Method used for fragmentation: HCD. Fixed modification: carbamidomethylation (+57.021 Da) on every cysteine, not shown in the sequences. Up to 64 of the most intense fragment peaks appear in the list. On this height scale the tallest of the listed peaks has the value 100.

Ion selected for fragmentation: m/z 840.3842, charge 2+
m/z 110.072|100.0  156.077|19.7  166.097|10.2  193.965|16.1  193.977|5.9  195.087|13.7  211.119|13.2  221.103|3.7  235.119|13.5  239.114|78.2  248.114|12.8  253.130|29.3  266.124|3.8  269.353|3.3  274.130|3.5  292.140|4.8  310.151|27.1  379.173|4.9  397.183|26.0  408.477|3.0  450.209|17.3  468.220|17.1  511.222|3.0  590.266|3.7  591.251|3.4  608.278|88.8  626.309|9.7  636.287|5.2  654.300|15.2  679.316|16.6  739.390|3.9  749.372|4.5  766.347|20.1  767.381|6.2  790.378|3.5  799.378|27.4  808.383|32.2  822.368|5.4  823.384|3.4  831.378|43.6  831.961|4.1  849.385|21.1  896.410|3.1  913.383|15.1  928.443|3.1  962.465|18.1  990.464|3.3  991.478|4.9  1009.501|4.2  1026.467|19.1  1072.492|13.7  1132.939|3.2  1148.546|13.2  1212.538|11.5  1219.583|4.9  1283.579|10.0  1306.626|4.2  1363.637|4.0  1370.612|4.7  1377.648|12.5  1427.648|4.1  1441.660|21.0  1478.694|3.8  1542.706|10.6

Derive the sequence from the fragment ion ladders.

Since the precursor at m/z 840.3842 has charge 2+, its neutral mass is 1678.754 Da.

y series, C-terminal residue first, counted from water plus a proton (19.018):
y1 156.077: +137.059 = H
y2 253.130: +97.053 = P
y ion 511.222: +258.092 = a gap consistent with E + E
y ion 608.278: +97.056 = P
y ion 679.316: +71.038 = A
y ion 766.347: +87.031 = S
y ion 913.383: +147.036 = M(+15.99)
y ion 1026.467: +113.084 = L/I
y ion 1212.538: +186.071 = W
y ion 1441.660: +229.122 = a mass that would fit Q + T
y ion 1542.706: +101.046 = T
Final y -> MH+: 137.06 = H

b ladder from the N-terminus, baseline proton = 1.007:
b2 239.114: +238.107 = a mass that would fit H + T
b3 310.151: +71.037 = A
b4 397.183: +87.032 = S
b5 468.220: +71.037 = A
b6 654.300: +186.080 = W
b7 767.381: +113.081 = L/I
b ion 1072.492: +305.111 = an unresolved gap
b ion 1283.579: +211.087 = a mass that would fit N + P
b ion 1370.612: +87.033 = S
b ion 1427.648: +57.036 = G
Spacing between the final b ion and MH+ minus water: 234.10 = a mass that would fit A + Y, or F + S, or H + P

Across the two ladders, b 1283.579 to the complement of y 511.222: 114.03 = N

The assignment is HTASAWLM(ox)SAPNSGPH, and calculation gives its mass as 1678.752 Da. The ladders do not distinguish L from I.

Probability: 99%
Peaks accounted for:
* 110.07 = immonium H
* 156.08 = y1
* 211.12 = a2
* 221.10 = b2-H2O
* 235.12 = y2-H2O
* 239.11 = b2
* 253.13 = y2
* 292.14 = b3-H2O
* 310.15 = b3
* 379.17 = b4-H2O
* 397.18 = b4
* 450.21 = b5-H2O
* 468.22 = b5
* 511.22 = y5
* 590.27 = y6-H2O
* 591.25 = y6-NH3
* 608.28 = y6
* 626.31 = a6
* 636.29 = b6-H2O
* 654.30 = b6
* 679.32 = y7
* 739.39 = a7
* 749.37 = b7-H2O
* 766.35 = y8
* 767.38 = b7
* 808.38 = prec-CH4SO^2
* 831.38 = prec-H2O^2
* 849.39 = y9-CH4SO
* 896.41 = b8-H2O
* 913.38 = y9
* 962.47 = y10-CH4SO
* 1026.47 = y10
* 1072.49 = b10
* 1148.55 = y11-CH4SO
* 1212.54 = y11
* 1219.58 = y12-CH4SO
* 1283.58 = b12
* 1363.64 = b14-CH4SO
* 1370.61 = b13
* 1377.65 = y14-CH4SO
* 1427.65 = b14
* 1441.66 = y14
* 1478.69 = y15-CH4SO
* 1542.71 = y15